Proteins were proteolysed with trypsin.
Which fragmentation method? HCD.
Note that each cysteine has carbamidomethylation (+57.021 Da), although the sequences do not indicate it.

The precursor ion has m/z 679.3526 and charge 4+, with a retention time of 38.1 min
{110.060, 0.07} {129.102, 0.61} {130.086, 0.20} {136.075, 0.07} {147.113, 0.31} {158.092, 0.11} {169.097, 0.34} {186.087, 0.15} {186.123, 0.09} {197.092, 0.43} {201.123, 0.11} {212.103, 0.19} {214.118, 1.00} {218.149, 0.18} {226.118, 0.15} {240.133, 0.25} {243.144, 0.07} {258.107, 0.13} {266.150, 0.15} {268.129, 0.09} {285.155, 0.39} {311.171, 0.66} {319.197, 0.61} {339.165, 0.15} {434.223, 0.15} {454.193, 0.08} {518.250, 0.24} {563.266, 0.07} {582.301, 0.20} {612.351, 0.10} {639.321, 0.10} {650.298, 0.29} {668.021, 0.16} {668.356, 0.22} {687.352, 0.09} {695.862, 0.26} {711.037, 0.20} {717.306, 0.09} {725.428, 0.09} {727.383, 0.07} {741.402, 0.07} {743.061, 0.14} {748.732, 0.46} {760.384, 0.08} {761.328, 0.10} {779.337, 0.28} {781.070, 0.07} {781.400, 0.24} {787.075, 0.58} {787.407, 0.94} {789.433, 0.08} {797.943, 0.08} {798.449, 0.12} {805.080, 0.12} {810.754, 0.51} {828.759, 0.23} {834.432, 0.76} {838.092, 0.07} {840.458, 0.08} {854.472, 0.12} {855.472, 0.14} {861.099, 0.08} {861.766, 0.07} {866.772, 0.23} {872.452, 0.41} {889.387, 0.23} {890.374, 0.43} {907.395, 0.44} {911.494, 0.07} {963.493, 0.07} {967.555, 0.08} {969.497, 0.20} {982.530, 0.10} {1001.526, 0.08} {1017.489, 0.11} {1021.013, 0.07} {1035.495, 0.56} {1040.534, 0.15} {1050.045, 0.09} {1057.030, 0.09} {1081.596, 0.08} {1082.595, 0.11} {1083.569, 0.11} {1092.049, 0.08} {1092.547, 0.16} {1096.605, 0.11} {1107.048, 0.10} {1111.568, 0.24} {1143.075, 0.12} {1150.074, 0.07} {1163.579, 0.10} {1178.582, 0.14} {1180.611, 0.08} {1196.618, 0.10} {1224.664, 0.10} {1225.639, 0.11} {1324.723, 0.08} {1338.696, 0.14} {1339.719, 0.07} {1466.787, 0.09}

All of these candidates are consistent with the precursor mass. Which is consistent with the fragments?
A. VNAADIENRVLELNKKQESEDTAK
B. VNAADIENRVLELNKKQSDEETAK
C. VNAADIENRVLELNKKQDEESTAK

Answer: A
Ion matches (b and y): 26 for A, 23 for B and 24 for C.

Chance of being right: 99%
Annotation: {"y1": 147.113, "y2": 218.149, "y3": 319.197, "y4": 434.223, "y5": 563.266, "y6": 650.298, "y7": 779.337, "y8": 907.395, "y9": 1035.495, "y9++": 518.250, "y10": 1163.579, "y10++": 582.301, "y11++": 639.321, "y12++": 695.862, "y13++": 760.384, "y17++": 1001.526, "y17+++": 668.021, "y18+++": 711.037, "y19+++": 748.732, "y20+++": 787.075, "y21+++": 810.754, "y22+++": 834.432, "y23+++": 872.452, "b2": 214.118, "b3": 285.155, "b15++": 840.458, "y1-H2O": 129.102, "y1-NH3": 130.086, "y2-NH3": 201.123, "y7-H2O": 761.328, "y8-H2O": 889.387, "y8-NH3": 890.374, "y9-H2O": 1017.489, "y12-NH3++": 687.352, "b2-NH3": 197.092, "b3-NH3": 268.129, "b4-NH3": 339.165, "b5-NH3": 454.193, "a2": 186.123, "internal NA-CO": 158.092, "internal NA": 186.087, "internal NK": 243.144, "internal QE": 258.107, "y17+++ isotope": 668.356, "y20+++ isotope": 787.407}